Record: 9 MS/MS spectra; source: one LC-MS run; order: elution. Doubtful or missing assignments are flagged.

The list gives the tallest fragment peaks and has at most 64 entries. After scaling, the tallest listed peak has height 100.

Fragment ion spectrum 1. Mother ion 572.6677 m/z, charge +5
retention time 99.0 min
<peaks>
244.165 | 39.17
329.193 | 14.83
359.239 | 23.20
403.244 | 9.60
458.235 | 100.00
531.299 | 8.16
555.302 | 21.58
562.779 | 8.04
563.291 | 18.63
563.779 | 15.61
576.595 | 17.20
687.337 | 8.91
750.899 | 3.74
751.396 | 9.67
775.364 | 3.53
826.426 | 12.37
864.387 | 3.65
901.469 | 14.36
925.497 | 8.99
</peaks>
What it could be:
#1 RFVQEDEQVDEGEQRDDFAHVPGR with an M+1 precursor, probability 0.60
#2 anything else, probability 0.40
Fragment ions: y3 at 329.19; b3 at 403.24; b4 at 531.30; y15^3+ at 576.60; b6 at 775.36; y15^2+ at 864.39

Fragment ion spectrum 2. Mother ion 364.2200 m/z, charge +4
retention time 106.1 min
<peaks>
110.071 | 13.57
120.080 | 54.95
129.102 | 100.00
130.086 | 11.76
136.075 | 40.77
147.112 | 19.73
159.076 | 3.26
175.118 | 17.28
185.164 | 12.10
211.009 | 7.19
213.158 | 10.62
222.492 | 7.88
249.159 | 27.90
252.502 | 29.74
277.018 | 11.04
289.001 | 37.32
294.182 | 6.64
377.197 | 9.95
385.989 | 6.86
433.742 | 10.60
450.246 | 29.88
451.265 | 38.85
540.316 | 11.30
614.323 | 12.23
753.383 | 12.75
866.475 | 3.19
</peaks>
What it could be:
#1 VFKVLLGPHVSEK with an M+1 precursor, probability 0.80
#2 anything else, probability 0.20
Fragment ions: immonium H at 110.07; immonium F at 120.08; y1-H2O at 129.10; y1-NH3 at 130.09; y1 at 147.11; y7^2+ at 377.20; y8^2+ at 433.74; y7 at 753.38; y8 at 866.48

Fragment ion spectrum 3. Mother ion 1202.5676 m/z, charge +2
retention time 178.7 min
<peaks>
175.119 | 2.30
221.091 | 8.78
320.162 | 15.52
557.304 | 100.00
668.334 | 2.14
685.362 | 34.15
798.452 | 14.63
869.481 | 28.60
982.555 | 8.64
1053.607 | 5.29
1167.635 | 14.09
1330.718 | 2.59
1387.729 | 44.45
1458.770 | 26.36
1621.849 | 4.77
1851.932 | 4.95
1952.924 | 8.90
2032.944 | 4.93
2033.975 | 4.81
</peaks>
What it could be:
#1 GYVMTDDYAGYNALALQPGVER with an M+1 precursor, probability 0.99
Matched intensity: 96%; Residues the ladder does not order: G1-Y2, T5-D7, P18-E21
Fragment ions: y1 at 175.12; b2 at 221.09; b3 at 320.16; y5 at 557.30; y6-NH3 at 668.33; y6 at 685.36; y7 at 798.45; y8 at 869.48; y9 at 982.56; y10 at 1053.61; y11 at 1167.64; y12 at 1330.72; y13 at 1387.73; y14 at 1458.77; y15 at 1621.85; y18 at 1952.92

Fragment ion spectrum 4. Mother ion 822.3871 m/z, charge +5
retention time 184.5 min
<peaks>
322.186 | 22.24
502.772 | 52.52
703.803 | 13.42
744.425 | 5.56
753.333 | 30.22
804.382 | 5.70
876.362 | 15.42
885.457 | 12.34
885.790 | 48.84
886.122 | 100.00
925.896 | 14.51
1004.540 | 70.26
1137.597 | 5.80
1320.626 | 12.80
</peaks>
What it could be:
#1 AKYHGYDNEQEAVMDVVN[Deamidated]GKADAFVYDAPYNVVAVDK with an M+2 precursor, probability 0.55
#2 anything else, probability 0.45
Fragment ions: y9^2+ at 502.77; b12^2+ at 703.80; y7 at 744.43; b13^2+ at 753.33; b15^2+ at 876.36; b16^2+ at 925.90; y9 at 1004.54; b36^3+ at 1320.63

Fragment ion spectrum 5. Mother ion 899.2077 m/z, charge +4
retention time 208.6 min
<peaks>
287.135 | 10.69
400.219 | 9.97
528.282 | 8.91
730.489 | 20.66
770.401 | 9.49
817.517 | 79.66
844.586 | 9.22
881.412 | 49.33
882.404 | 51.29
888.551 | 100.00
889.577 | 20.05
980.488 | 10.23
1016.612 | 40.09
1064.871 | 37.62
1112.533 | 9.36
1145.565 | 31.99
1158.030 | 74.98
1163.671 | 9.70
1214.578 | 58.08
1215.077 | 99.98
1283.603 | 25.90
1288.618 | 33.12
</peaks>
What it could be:
#1 SAAGIIFGHQGEDPFGRLEDGC[Carbamidomethyl]LFQASGLVSVKK with an M+3 precursor, probability 0.90
Matched intensity: 66%; Residues the ladder does not order: S1-G4, I6-D13, P14-C22, G28-K34
Fragment ions: b4 at 287.14; b5 at 400.22; y7 at 730.49; y8 at 817.52; y9 at 888.55; y10 at 1016.61; b22^2+ at 1158.03; y11 at 1163.67; b23^2+ at 1214.58; b23^2+ isotope at 1215.08; b13 at 1283.60

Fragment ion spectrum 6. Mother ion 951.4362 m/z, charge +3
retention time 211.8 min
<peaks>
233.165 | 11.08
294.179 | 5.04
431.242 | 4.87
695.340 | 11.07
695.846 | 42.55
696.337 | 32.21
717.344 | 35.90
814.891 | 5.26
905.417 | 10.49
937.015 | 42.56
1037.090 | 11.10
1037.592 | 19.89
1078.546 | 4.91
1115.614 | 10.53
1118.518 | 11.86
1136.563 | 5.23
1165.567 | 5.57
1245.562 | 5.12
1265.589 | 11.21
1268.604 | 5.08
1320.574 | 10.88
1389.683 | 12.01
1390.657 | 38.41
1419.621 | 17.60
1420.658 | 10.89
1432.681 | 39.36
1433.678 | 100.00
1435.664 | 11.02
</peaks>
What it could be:
#1 QMLDHAAEFGYGVPAFNVNN[Deamidated]LEQMR, probability 0.20
#2 QMLDHAAEFGYGVPAFNVN[Deamidated]NLEQMR, probability 0.15
#3 QMLDHAAEFGYGVPAFNVNNLEQ[Deamidated]MR, probability 0.10
#4 QMLDHAAEFGYGVPAFN[Deamidated]VNNLEQMR, probability 0.05
#5 anything else, probability 0.50
The doubt is over which residue is modified.
Fragment ions for the first candidate: y12^2+ at 717.34; y7 at 905.42; y9 at 1118.52; y10 at 1265.59; b12 at 1320.57; b13 at 1419.62; y12 at 1433.68

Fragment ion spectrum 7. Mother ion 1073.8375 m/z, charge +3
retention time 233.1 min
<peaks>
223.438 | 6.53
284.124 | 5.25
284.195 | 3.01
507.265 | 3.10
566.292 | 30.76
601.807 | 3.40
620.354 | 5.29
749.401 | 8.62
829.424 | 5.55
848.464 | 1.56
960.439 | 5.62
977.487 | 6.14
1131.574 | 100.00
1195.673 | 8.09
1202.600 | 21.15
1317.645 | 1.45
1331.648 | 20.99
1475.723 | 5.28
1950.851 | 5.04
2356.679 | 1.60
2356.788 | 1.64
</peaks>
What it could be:
#1 AIVAGASC[Carbamidomethyl]VMMGSM[Oxidation]FAGTEEAPGEVELFQGR with an M+1 precursor, probability 0.35
#2 AIVAGASC[Carbamidomethyl]VMM[Oxidation]GSMFAGTEEAPGEVELFQGR with an M+1 precursor, probability 0.30
#3 AIVAGASC[Carbamidomethyl]VM[Oxidation]MGSMFAGTEEAPGEVELFQGR with an M+1 precursor, probability 0.25
The doubt is over which residue is modified.
Fragment ions for the first candidate: int PGE at 284.12; b3 at 284.20; y4 at 507.27; y10^2+ at 566.29; y11^2+ at 601.81; y5 at 620.35; y6 at 749.40; b9 at 829.42; y7 at 848.46; y8 at 977.49; y10 at 1131.57; y11 at 1202.60; y12 at 1331.65

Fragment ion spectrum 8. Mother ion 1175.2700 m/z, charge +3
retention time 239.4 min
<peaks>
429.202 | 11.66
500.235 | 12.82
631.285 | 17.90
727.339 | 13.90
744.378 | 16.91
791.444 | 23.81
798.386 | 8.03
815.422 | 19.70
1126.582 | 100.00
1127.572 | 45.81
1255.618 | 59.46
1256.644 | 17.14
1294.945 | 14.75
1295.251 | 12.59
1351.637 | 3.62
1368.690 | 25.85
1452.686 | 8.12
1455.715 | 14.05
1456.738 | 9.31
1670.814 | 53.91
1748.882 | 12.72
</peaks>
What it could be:
#1 NSNIMAIAPTATIANITGVSQSIEPTYQN[Deamidated]LYVK, probability 0.60
#2 NSNIMAIAPTATIANITGVSQSIEPTYQ[Deamidated]NLYVK, probability 0.25
#3 anything else, probability 0.15
The doubt is over which residue is modified.
Fragment ions for the first candidate: b4 at 429.20; b6 at 631.29; b7-NH3 at 727.34; b7 at 744.38; b8-NH3 at 798.39; b8 at 815.42; y9 at 1126.58; y10 at 1255.62; y11 at 1368.69; y12 at 1455.72; y14 at 1670.81

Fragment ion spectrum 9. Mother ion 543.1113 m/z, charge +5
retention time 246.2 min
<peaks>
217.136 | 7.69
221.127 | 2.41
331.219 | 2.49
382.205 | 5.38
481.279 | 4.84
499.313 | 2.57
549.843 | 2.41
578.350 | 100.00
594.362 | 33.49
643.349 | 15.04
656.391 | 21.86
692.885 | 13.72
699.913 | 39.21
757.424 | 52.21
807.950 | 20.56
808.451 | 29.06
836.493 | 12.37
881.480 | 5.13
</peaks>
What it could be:
#1 VPNAVLLEIFTDSGVGTLITNRKPR with an M+1 precursor, probability 0.99
Matched intensity: 89%; Residues the ladder does not order: V1-A4, L7-E8, G14-V15, L18-R25
Fragment ions: b4 at 382.21; b5 at 481.28; y8^2+ at 499.31; y9^2+ at 549.84; y10^2+ at 578.35; b6 at 594.36; y12^2+ at 656.39; y13^2+ at 699.91; y14^2+ at 757.42; y15^2+ at 807.95; y15^2+ isotope at 808.45; b8 at 836.49; y16^2+ at 881.48

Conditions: The biological material was derived from Pseudomonas putida KT2440. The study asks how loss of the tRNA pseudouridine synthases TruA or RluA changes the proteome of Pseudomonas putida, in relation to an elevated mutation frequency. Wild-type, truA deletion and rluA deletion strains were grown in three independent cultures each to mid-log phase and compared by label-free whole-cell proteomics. Recorded for this sample: strain: PaW85 (KT2440 isogenic); material: whole cells; genotype: truA deletion; medium: M9 glucose + casamino acids; time: mid-log phase. Protein cleavage by trypsin. Mass spectrometer: LTQ Orbitrap XL.